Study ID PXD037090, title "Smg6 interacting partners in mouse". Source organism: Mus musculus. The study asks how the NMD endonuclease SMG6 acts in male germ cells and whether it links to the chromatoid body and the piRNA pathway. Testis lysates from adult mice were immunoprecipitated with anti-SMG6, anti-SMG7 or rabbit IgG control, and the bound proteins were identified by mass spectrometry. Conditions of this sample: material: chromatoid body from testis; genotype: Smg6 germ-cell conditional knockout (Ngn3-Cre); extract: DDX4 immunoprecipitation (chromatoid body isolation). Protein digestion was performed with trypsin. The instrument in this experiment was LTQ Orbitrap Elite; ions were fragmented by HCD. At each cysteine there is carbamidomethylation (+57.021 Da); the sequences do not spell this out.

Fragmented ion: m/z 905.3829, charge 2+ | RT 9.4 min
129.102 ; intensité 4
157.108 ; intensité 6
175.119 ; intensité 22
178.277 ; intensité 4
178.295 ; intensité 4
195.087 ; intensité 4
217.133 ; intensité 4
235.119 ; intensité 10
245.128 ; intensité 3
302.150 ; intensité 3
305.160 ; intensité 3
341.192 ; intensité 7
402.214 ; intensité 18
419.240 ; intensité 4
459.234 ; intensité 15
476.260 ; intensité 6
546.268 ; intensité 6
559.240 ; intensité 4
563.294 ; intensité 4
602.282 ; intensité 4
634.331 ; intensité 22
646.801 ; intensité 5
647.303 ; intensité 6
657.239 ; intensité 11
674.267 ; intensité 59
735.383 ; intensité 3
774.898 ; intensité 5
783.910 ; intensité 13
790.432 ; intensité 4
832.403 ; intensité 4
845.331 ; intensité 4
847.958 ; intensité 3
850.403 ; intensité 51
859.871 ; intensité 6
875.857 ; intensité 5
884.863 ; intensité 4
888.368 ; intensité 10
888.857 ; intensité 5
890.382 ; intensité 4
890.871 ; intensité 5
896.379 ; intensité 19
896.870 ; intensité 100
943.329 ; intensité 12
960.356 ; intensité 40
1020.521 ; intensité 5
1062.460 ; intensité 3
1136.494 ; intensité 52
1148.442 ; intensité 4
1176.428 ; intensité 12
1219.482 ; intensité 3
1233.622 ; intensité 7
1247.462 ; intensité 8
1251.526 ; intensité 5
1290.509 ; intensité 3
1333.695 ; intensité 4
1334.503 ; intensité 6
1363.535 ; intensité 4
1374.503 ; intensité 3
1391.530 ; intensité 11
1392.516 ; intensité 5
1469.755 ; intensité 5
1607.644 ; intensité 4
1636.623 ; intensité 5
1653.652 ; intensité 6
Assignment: RGGCQDGNDSEASGPFR (almost certain, 99%)
PTMs: only the fixed ones
Elemental formula: C70H108N26O29S
Monoisotopic mass: 1808.7496 Da
Intensity explained: 78%
Bonds covered: 10 of 16
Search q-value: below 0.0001
From protein: ATP-dependent RNA helicase DDX4 (Ddx4, Q61496)
Protein positions: 105-121
Protein's organism: Mus musculus
Neutral mass: 1808.751 Da
Order taken from the database: G2-Q5, G7-N8, S10-E11, P15-F16
Interpreted peaks: y1-H2O at 157.108; y1 at 175.119; int(PF-CO) at 217.133; int(PF) at 245.128; int(GPF) at 302.150; y2-NH3 at 305.160; y3-NH3 at 402.214; y3 at 419.240; y4-NH3 at 459.234; y4 at 476.260; y5-NH3 at 546.268; b5 at 559.240; y5 at 563.294; y6 at 634.331; b6-NH3 at 657.239; b6 at 674.267; b8 at 845.331; y8 at 850.403; prec-H2O(2+) at 896.379; prec-NH3(2+) at 896.870; b9-NH3 at 943.329; b9 at 960.356; y11 at 1136.494; a11 at 1148.442; b11 at 1176.428; a12 at 1219.482; b12 at 1247.462; y12 at 1251.526; b13 at 1334.503; a14 at 1363.535; b14-NH3 at 1374.503; b14 at 1391.530; y16-NH3 at 1636.623; y16 at 1653.652